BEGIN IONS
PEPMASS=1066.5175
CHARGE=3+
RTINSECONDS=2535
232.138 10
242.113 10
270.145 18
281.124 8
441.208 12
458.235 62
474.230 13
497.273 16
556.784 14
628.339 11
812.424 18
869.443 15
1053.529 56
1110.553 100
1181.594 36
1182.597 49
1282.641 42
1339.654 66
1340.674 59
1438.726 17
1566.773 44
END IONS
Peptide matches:
- GPSGPP[+15.9949]GPDGNKGEP[+15.9949]GVVGAVGTAGPSGPSGLPGER - very low
Neutral mass: 3196.531 Da
Ion assignments:
- y12, 1110.553
- y15, 1339.654
- y4, 458.235
- y11, 1053.529
- y13 isotope, 1182.597
- y18, 1566.773
- y14, 1282.641
- y13, 1181.594
- y8, 812.424
- int. P[+15.9949]GV, 270.145
- y16, 1438.726
- int. P[+15.9949]GVVGA, 497.273
- y9, 869.443
- y4-NH3, 441.208
- y6, 628.339
- b3, 242.113
- b4-H2O, 281.124

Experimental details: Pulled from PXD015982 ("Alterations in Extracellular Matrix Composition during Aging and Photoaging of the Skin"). Organism of origin: Homo sapiens. Conditions of this sample: material: skin, forearm (sun-exposed). Enzyme: trypsin. MS instrument: LTQ Orbitrap Velos.